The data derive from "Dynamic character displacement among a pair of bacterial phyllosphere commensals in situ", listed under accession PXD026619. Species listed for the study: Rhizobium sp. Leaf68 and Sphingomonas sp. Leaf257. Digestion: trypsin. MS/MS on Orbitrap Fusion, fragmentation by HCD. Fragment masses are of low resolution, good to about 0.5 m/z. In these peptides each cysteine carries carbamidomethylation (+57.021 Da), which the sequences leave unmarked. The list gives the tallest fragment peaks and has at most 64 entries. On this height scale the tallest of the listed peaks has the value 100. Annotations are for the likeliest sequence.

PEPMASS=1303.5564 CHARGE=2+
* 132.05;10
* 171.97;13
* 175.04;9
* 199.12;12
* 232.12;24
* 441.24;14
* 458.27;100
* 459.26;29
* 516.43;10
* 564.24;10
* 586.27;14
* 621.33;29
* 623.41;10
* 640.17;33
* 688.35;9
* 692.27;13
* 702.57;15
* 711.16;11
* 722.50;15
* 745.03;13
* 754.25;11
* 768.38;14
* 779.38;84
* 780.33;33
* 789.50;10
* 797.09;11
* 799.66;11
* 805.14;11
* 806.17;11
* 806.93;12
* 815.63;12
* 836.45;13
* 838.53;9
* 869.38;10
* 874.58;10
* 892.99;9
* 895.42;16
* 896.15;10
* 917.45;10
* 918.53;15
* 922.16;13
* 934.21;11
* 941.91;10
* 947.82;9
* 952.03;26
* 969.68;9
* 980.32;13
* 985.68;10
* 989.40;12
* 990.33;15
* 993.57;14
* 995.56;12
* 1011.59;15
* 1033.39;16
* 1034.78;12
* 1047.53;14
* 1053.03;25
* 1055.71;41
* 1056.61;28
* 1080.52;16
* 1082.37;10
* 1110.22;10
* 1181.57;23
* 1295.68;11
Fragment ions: 175.04 y1 +R, 458.27 y4 +PEG, 621.33 y5 +Y, 722.50 y6 +T, 779.38 y7 +G, 993.57 y9 +VD, 1080.52 y10 +S, 1181.57 y11 +T, 1110.22 y19^2, 640.17 b5, 754.25 b6 +N, 917.45 b7 +Y, 441.24 y4-NH3, 232.12 y2 or a2, 459.26 y4+i, 780.33 y7+i
Peptide candidates:
#1 (carb)-ESQDHNYDFFVTSVDGTYPEGR | low
Observed mass: 2605.098 Da